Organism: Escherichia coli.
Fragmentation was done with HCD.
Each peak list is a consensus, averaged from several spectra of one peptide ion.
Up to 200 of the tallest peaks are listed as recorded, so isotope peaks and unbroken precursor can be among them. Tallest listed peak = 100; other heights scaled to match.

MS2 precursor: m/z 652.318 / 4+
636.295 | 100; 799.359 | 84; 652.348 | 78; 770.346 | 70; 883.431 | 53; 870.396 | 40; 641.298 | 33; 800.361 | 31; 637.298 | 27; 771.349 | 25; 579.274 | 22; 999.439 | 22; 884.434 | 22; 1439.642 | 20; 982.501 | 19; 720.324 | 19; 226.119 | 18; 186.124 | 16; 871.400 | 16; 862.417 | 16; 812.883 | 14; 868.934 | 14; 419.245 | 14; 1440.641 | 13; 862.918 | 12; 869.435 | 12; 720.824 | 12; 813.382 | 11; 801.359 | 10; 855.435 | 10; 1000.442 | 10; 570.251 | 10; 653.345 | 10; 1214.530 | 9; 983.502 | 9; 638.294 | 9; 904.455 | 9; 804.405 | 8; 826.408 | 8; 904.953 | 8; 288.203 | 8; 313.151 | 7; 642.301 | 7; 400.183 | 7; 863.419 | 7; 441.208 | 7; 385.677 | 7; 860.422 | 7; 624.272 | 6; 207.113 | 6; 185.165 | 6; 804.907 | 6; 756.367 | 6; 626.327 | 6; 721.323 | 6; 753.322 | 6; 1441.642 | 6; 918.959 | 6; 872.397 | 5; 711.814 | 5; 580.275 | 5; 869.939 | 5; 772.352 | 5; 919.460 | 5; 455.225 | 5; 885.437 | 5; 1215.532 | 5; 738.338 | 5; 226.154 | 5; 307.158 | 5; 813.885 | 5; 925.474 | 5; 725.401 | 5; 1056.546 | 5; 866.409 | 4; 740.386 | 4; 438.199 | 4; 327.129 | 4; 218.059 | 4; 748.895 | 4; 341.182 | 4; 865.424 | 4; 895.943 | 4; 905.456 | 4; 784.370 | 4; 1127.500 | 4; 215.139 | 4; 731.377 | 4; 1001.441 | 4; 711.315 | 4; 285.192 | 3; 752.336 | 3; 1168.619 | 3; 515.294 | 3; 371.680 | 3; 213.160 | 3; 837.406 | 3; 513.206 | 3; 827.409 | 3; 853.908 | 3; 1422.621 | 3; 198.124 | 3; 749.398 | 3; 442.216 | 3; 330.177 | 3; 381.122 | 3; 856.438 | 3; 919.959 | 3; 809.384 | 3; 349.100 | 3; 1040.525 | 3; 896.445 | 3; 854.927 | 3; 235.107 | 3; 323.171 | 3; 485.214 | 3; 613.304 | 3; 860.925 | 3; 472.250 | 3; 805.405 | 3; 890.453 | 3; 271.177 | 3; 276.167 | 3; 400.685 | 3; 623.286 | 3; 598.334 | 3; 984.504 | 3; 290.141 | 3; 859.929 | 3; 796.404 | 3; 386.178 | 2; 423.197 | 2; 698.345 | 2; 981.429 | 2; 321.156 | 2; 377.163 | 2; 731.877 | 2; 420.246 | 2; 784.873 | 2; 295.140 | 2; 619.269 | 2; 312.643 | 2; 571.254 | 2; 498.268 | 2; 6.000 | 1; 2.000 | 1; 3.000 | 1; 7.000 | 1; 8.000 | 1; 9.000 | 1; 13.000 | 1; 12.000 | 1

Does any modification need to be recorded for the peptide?
Yes, as follows: carbamidomethylation on C19.

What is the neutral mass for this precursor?
2605.243 Da, obtained as 4 × (m/z − 1.00728).

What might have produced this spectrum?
{"KPDNWEIVGKPQSQEAYGC(cam)MLR": 0.99}

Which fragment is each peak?
* 288.203 = y2
* 419.245 = y3
* 579.274 = y4
* 290.141 = y4^2
* 636.295 = y5
* 799.359 = y6
* 400.183 = y6^2
* 870.396 = y7
* 999.439 = y8
* 1127.500 = y9
* 1214.530 = y10
* 1439.642 = y12
* 720.324 = y12^2
* 784.370 = y13^2
* 812.883 = y14^2
* 862.417 = y15^2
* 918.959 = y16^2
* 226.154 = b2
* 341.182 = b3
* 455.225 = b4
* 641.298 = b5
* 321.156 = b5^2
* 770.346 = b6
* 385.677 = b6^2
* 883.431 = b7
* 442.216 = b7^2
* 982.501 = b8
* 740.386 = b13^2
* 804.405 = b14^2
* 868.934 = b15^2
* 904.455 = b16^2
* 271.177 = y2-17
* 619.269 = y5-17
* 981.429 = y8-18
* 1422.621 = y12-17
* 711.315 = y12-18^2
* 711.814 = y12-17^2
* 853.908 = y15-17^2
* 323.171 = b3-18
* 438.199 = b4-17
* 624.272 = b5-17
* 312.643 = b5-17^2
* 752.336 = b6-18
* 753.322 = b6-17
* 377.163 = b6-17^2
* 865.424 = b7-18
* 866.409 = b7-17
* 731.377 = b13-18^2
* 859.929 = b15-18^2
* 860.422 = b15-17^2
* 895.943 = b16-17^2
* 613.304 = a5
* 855.435 = a7
* 185.165 = internal IV-28
* 186.124 = internal GK
* 198.124 = internal PQ-28
* 207.113 = internal AY-28
* 213.160 = internal IV
* 218.059 = internal GC(cam)
* 226.119 = internal PQ
* 235.107 = internal AY
* 285.192 = internal VGK
* 295.140 = internal PQS-18
* 313.151 = internal PQS
* 327.129 = internal PDN
* 349.100 = internal GC(cam)M
* 381.122 = internal YGC(cam)
* 441.208 = internal PQSQ
* 513.206 = internal PDNW
* 570.251 = internal PQSQE
* 386.178 = b6^2+i
* 400.685 = y6^2+i
* 420.246 = y3+i
* 571.254 = internal PQSQE+i
* 580.275 = y4+i
* 637.298 = y5+i
* 638.294 = y5+2i
* 642.301 = b5+i
* 720.824 = y12^2+i
* 721.323 = y12^2+2i
* 731.877 = b13-18^2+i
* 771.349 = b6+i
* 772.352 = b6+2i
* 784.873 = y13^2+i
* 800.361 = y6+i
* 801.359 = y6+2i
* 804.907 = b14^2+i
* 805.405 = b14^2+2i
* 813.382 = y14^2+i
* 813.885 = y14^2+2i
* 856.438 = a7+i
* 860.925 = b15-17^2+i
* 862.918 = y15^2+i
* 863.419 = y15^2+2i
* 869.435 = b15^2+i
* 869.939 = b15^2+2i
* 871.400 = y7+i
* 872.397 = y7+2i
* 884.434 = b7+i
* 885.437 = b7+2i
* 896.445 = b16-17^2+i
* 904.953 = b16^2+i
* 905.456 = b16^2+2i
* 919.460 = y16^2+i
* 919.959 = y16^2+2i
* 983.502 = b8+i
* 984.504 = b8+2i
* 1000.442 = y8+i
* 1001.441 = y8+2i
* 1215.532 = y10+i
* 1440.641 = y12+i
* 1441.642 = y12+2i

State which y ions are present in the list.
y2, y3, y4, y5, y6, y7, y8, y9, y10, y12, y13, y14, y15 and y16.

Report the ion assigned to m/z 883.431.
The peak at m/z 883.431 belongs to b7, i.e. the first 7 residues (KPDNWEI), charge 1+.

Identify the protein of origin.
Glutamate/aspartate import solute-binding protein (gltI, P37902), residues 218 to 239.

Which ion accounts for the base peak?
The peak at m/z 636.295 is y5: the last 5 residues (GCMLR), charge 1+.